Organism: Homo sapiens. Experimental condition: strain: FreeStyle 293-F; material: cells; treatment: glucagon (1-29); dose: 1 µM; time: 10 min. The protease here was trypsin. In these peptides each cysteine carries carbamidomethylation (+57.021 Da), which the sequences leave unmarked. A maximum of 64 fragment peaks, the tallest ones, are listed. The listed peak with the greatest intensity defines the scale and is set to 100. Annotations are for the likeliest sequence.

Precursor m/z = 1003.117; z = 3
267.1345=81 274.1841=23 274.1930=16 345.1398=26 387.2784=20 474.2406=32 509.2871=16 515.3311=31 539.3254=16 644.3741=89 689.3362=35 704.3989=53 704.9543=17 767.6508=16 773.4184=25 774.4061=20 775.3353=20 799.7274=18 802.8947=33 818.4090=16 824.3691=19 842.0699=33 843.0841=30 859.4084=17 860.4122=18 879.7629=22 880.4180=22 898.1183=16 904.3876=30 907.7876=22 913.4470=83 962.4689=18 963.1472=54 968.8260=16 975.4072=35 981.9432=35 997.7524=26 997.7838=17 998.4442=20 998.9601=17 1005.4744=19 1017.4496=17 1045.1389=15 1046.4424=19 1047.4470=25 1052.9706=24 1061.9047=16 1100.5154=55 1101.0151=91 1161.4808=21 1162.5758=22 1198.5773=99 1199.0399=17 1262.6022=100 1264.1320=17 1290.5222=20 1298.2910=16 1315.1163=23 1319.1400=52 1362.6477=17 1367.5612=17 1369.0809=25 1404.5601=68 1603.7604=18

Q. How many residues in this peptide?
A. Number of residues: 26.

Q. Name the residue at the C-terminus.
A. Arginine, i.e. R.

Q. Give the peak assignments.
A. y2 +VR 274.1841, y3 +L 387.2784, y4 +Q 515.3311, y5 +E 644.3741, y6 +E 773.4184, y9 +EM[Oxidation]L 1162.5758, y11^2+ +SQ 689.3362, y13 +PE 1603.7604, y14^2+ +N 859.4084, b4 474.2406, b7 +GED 775.3353, b8 +E 904.3876, b9 +A 975.4072, b10 +A 1046.4424, b11 +D 1161.4808, b12 +E 1290.5222, b13 +N 1404.5601, int(ESQ) 345.1398

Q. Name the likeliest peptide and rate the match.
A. SLLCGEDEAADENPESQEM[Oxidation]LEEQLVR, almost certain, 99%

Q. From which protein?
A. Exportin-5 (XPO5, Q9HAV4), residues 938 to 963.

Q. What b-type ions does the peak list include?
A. b4, b7, b8, b9, b10, b11, b12 and b13.

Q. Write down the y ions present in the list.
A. y2, y3, y4, y5, y6, y9, y11, y13 and y14.

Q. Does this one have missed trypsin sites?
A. Missed cleavages: none.